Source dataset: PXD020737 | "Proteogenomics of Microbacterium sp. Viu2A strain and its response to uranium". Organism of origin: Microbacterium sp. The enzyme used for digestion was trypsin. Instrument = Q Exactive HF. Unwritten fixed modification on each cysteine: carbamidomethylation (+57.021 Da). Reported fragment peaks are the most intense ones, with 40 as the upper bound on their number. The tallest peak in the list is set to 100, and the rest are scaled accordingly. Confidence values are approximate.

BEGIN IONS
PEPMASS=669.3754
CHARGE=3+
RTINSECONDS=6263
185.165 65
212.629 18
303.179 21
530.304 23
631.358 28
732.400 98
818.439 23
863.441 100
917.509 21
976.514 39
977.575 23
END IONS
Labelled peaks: 303.179 y3 +GAR; 530.304 y5 +NL; 631.358 y6 +T; 732.400 y7 +T; 863.441 y8 +M; 818.439 b7; 917.509 b8 +V; 185.165 a2
Rank 1: IVDFKNTVIIMTTNLGAR
How sure: high
Elemental formula: C89H152N24O26S
Backbone bonds with an ion: 7 of 17
Measured neutral mass: 2005.104 Da
Order not shown by the fragments: I1-T7, N14-L15, G16-R18